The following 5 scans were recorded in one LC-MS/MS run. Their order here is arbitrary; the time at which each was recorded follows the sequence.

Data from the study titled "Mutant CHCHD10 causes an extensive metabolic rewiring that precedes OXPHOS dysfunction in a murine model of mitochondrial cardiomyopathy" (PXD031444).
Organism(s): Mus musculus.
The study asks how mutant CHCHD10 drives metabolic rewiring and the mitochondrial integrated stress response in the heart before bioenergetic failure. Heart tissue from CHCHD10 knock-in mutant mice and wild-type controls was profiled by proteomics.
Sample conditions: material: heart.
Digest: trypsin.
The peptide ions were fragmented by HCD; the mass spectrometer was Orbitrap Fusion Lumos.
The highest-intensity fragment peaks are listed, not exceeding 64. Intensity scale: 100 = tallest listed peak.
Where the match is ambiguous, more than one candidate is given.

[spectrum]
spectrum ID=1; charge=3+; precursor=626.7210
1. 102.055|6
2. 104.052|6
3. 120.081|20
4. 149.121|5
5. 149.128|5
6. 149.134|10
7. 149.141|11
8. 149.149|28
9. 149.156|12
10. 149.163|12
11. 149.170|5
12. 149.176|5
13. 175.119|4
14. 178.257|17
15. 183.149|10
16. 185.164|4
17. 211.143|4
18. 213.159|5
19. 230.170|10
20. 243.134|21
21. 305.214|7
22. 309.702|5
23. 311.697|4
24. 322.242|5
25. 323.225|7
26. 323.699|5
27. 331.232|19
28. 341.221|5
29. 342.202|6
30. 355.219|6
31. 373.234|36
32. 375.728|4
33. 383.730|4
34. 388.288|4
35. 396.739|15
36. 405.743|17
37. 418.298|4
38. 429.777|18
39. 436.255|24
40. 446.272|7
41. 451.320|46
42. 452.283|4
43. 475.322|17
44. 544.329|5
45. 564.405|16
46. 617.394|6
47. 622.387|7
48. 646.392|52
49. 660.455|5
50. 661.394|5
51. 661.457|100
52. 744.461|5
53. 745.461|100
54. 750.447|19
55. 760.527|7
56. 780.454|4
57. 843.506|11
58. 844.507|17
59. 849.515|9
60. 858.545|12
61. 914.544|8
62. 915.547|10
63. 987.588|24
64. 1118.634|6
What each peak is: 451.32 (y1), 564.41 (y2), 661.46 (y3), 331.23 (y3^2), 760.53 (y4), 436.26 (b1), 646.39 (b3), 745.46 (b4), 858.55 (b5), 987.59 (b6), 1118.63 (b7), 183.15 (internal PI-28), 185.16 (internal IV-28), 211.14 (internal PI), 213.16 (internal IV), 243.13 (internal LE), 342.20 (internal VLE), 102.06 (Imm-E), 104.05 (Imm-M), 305.21 (tag ion)
Top hit: [TMTpro]-MPIVLEMVPLK[TMTpro]
Confidence: 99%
Alternatives: nothing close
Recorded at 111.2 min

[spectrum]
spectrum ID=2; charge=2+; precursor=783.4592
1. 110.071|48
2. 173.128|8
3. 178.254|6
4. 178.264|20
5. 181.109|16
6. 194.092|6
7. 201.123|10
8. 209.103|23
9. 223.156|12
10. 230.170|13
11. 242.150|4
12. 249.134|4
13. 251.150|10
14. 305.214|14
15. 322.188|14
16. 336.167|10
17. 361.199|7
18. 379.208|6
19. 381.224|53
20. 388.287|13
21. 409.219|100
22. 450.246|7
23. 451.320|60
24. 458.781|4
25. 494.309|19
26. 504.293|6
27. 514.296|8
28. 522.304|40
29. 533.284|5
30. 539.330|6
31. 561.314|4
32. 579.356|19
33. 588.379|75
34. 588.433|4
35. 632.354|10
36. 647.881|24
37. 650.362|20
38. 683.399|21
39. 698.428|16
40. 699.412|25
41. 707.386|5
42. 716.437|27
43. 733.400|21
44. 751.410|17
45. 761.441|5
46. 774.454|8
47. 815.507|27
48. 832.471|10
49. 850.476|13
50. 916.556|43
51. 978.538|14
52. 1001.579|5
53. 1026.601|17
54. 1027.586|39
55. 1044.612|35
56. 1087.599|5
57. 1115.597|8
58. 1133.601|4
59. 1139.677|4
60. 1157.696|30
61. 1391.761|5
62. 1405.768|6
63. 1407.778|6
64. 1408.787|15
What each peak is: 451.32 (y1), 588.38 (y2), 716.44 (y3), 815.51 (y4), 916.56 (y5), 458.78 (y5^2), 1044.61 (y6), 1157.70 (y7), 579.36 (y7^2), 647.88 (y8^2), 683.40 (y9^2), 201.12 (b2), 409.22 (b4), 522.30 (b5), 650.36 (b6), 751.41 (b7), 850.48 (b8), 978.54 (b9), 1115.60 (b10), 698.43 (y3-18), 699.41 (y3-17), 1026.60 (y6-18), 1027.59 (y6-17), 514.30 (y6-17^2), 1139.68 (y7-18), 504.29 (b5-18), 632.35 (b6-18), 733.40 (b7-18), 832.47 (b8-18), 173.13 (a2), 381.22 (a4), 494.31 (a5), 1087.60 (a10), 774.45 (precursor-18^2), 181.11 (internal AH-28), 209.10 (internal AH), 223.16 (internal HI-28), 242.15 (internal IQ), 251.15 (internal HI), 322.19 (internal AHI), 379.21 (internal HIQ), 450.25 (internal AHIQ), 110.07 (Imm-H), 305.21 (tag ion)
Top hit: TVAHIQTVQHK[TMTpro]
Confidence: 99%
Alternatives: nothing close
Recorded at 12.5 min

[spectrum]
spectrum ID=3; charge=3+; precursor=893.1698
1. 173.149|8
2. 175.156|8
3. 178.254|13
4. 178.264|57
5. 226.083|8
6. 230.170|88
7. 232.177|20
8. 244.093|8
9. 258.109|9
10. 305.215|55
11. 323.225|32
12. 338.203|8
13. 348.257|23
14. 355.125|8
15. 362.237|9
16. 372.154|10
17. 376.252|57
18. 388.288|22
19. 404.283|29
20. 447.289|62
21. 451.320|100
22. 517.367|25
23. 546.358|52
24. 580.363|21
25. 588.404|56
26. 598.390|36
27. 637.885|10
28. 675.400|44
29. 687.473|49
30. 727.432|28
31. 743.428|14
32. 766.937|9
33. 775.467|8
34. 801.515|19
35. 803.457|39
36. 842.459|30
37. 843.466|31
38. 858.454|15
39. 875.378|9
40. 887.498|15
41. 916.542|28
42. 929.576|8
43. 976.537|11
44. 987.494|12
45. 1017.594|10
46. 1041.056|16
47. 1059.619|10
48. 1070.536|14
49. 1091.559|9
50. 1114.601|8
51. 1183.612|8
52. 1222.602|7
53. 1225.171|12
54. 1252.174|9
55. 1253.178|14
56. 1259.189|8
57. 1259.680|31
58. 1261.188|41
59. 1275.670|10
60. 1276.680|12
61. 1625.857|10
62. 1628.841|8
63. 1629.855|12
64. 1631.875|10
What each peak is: 451.32 (y1), 598.39 (y2), 727.43 (y3), 842.46 (y4), 637.89 (y5^2), 376.25 (b1), 447.29 (b2), 546.36 (b3), 675.40 (b4), 803.46 (b5), 916.54 (b6), 1017.59 (b7), 1275.67 (b9), 348.26 (a1), 775.47 (a5), 887.50 (precursor-17^3), 305.22 (tag ion), 843.47 (y4 isotope), 1276.68 (b9 isotope)
Top hit: [TMTpro]-AAVEQLTEEQK[TMTpro]N[Deamidated]EFK[TMTpro]
Confidence: 99%
Alternatives: nothing close
Recorded at 60.7 min

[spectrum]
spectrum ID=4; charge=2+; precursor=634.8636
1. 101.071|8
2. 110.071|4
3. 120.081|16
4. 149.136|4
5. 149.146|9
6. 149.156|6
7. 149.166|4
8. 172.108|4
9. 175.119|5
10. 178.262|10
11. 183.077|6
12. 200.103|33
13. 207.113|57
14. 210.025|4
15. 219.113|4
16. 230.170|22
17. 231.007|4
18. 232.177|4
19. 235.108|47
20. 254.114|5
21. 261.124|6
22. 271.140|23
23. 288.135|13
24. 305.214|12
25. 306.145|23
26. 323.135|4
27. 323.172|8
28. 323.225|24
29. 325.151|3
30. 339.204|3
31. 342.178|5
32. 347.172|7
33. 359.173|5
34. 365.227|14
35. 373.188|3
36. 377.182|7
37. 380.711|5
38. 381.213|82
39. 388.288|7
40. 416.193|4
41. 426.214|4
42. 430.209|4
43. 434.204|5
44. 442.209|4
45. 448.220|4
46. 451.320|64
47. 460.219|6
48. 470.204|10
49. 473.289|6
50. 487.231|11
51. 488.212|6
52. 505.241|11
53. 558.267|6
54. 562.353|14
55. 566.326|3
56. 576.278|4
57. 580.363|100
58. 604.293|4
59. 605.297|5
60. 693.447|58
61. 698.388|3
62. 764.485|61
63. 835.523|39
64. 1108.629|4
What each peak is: 451.32 (y1), 580.36 (y2), 693.45 (y3), 764.49 (y4), 835.52 (y5), 235.11 (b2), 306.15 (b3), 434.20 (b4), 505.24 (b5), 576.28 (b6), 562.35 (y2-18), 473.29 (y6-18^2), 288.14 (b3-18), 416.19 (b4-18), 487.23 (b5-18), 488.21 (b5-17), 558.27 (b6-18), 207.11 (a2), 172.11 (internal AQ-28), 200.10 (internal AQ), 219.11 (internal FA), 271.14 (internal AQA), 342.18 (internal AQAA), 347.17 (internal FAQ), 101.07 (Imm-Q), 120.08 (Imm-F), 305.21 (tag ion)
Top hit: SFAQAAIEK[TMTpro]
Confidence: 99%
Alternatives: nothing close
Recorded at 37.4 min

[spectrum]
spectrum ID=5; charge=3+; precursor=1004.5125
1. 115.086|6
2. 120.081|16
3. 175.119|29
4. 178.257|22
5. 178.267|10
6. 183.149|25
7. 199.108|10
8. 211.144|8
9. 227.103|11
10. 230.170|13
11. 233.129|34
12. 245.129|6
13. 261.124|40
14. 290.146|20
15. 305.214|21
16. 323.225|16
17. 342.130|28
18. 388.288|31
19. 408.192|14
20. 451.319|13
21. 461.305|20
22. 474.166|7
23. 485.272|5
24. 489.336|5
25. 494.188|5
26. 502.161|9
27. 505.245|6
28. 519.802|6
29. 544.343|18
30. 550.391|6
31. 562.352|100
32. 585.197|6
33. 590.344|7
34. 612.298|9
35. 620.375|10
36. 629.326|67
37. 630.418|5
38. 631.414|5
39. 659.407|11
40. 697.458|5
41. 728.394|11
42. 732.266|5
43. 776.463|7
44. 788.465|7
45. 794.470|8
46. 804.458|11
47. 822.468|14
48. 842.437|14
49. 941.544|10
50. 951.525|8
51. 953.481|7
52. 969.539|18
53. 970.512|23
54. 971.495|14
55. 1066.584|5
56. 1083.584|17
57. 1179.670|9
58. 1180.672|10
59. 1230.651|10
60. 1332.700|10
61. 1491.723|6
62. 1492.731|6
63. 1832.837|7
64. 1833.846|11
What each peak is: 175.12 (y1), 290.15 (y2), 629.33 (y5), 728.39 (y6), 842.44 (y7), 1083.58 (y9), 1230.65 (y10), 1491.72 (y12), 1832.84 (y15), 562.35 (b2), 659.41 (b3), 822.47 (b4), 969.54 (b5), 485.27 (b5^2), 1066.58 (b6), 1179.67 (b7), 590.34 (b7^2), 612.30 (y5-17), 953.48 (y8-17), 544.34 (b2-18), 804.46 (b4-18), 951.53 (b5-18), 631.41 (a3), 794.47 (a4), 941.54 (a5), 183.15 (internal PI-28), 199.11 (internal PE-28), 211.14 (internal PI), 227.10 (internal PE), 233.13 (internal PY-28), 245.13 (internal FP), 261.12 (internal PY), 342.13 (internal PED), 408.19 (internal PYF), 502.16 (internal PEDC[Carbamidomethyl]), 505.25 (internal PYFP), 120.08 (Imm-F), 305.21 (tag ion), 1180.67 (b7 isotope), 1492.73 (y12 isotope), 1833.85 (y15 isotope)
Top hit: EK[TMTpro]PYFPIPEDC[Carbamidomethyl]TFIQNVPLEDR
Confidence: 99%
Alternatives: nothing close
Recorded at 85.2 min